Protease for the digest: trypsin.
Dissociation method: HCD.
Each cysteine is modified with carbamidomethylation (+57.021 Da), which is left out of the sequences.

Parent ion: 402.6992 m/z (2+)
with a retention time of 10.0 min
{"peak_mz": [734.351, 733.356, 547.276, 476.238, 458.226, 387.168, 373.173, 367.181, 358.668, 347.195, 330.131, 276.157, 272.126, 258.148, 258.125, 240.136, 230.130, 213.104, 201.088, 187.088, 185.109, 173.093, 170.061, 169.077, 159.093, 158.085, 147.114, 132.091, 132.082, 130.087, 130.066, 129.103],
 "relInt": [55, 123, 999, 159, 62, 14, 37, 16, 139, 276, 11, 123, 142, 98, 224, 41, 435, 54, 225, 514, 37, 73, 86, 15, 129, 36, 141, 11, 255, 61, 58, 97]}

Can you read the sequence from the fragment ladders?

The precursor sits at m/z 402.6992 with charge 2+, so the neutral mass is 803.384 Da.

From a start of water plus a proton (19.018), the y ions read from the C-terminal end:
y1 147.114: +128.096 = K
y2 276.157: +129.043 = E
y3 347.195: +71.038 = A
y4 476.238: +129.043 = E
y5 547.276: +71.038 = A
y6 733.356: +186.080 = W
Whole peptide (MH+) minus the last y ion: 71.04 = A

Peptide matched to the spectrum: AWAEAEK, computed mass 803.381 Da.

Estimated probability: 99%
Matched peaks:
- y1, 147.114
- y2, 276.157
- y3, 347.195
- y4, 476.238
- y5, 547.276
- y6, 733.356
- y6(2+), 367.181
- b2, 258.125
- y1-H2O, 129.103
- y1-NH3, 130.087
- y2-H2O, 258.148
- y4-H2O, 458.226
- y6-NH3(2+), 358.668
- a2, 230.130
- internal AE-CO, 173.093
- internal AE, 201.088
- internal AEA, 272.126
- internal EAE, 330.131
- internal WAE, 387.168
- imm(W), 159.093